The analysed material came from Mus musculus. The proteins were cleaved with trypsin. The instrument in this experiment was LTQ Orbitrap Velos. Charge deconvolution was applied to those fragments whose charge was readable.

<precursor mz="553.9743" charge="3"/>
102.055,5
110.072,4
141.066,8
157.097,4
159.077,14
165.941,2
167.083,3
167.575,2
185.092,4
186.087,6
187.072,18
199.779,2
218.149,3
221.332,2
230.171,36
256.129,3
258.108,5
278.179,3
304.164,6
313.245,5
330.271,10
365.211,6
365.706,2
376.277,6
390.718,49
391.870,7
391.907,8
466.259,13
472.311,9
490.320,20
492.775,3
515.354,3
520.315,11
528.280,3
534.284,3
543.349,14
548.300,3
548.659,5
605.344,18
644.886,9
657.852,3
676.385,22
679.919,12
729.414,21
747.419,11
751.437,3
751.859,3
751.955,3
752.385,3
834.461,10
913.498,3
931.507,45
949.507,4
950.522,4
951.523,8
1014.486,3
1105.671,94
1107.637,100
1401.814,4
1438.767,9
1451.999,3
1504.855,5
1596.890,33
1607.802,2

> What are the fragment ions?
102.055 = imm(E) | 159.077 = a2 | 187.072 = b2 | 230.171 = tag ion | 256.129 = internal PSA | 258.108 = b3 | 365.211 = b5++ | 365.706 = y5-NH3++ | 376.277 = y1 | 466.259 = y7++ | 472.311 = y2-H2O | 490.320 = y2 | 492.775 = b8++ | 528.280 = b9++ | 543.349 = internal ANK(+229.16) | 548.300 = precursor-NH3+++ | 605.344 = y3 | 644.886 = y8++ | 676.385 = y4 | 729.414 = b5 | 747.419 = y5 | 834.461 = y6 | 913.498 = b7 | 931.507 = y7

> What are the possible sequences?
GEANK(+229.16)PSAADNK(+229.16)
Match confidence: 99%
Also possible: nothing close